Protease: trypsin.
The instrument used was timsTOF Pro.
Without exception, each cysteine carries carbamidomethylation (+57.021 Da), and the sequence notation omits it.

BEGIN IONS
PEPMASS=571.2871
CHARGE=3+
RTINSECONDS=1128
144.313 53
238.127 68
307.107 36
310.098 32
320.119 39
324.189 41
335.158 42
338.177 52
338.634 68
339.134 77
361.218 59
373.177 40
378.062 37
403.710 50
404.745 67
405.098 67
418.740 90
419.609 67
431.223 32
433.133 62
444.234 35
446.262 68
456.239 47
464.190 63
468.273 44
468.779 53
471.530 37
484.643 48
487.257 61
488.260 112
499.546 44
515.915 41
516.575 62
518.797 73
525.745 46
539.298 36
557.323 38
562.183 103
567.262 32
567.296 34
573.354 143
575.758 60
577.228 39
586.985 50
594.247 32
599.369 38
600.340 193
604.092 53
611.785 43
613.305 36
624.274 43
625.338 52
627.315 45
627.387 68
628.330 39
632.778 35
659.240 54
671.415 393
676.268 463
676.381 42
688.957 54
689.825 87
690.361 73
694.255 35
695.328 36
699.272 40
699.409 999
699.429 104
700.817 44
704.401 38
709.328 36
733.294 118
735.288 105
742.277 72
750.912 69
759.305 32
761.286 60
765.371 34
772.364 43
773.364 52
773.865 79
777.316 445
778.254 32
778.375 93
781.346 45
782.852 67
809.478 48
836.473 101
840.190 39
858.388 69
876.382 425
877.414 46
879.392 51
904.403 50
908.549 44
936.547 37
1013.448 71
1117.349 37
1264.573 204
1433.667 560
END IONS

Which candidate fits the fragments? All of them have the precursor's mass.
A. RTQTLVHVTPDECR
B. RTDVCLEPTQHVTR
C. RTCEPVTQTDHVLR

The peptide is RTQTLVHVTPDECR (A). The counts of b and y ions that match are 15 for A, 2 for B and 1 for C.

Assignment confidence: 99%
Peak identities: 338.634 y5^2 | 418.740 b7^2 | 464.190 y3 | 468.273 b8^2 | 487.257 b4 | 518.797 b9^2 | 562.183 y4-NH3 | 600.340 b5 | 613.305 y10^2 | 659.240 y5-NH3 | 671.415 a6 | 676.268 y5 | 699.409 b6 | 759.305 y6-H2O | 777.316 y6 | 778.375 y13^2 | 836.473 b7 | 876.382 y7 | 1013.448 y8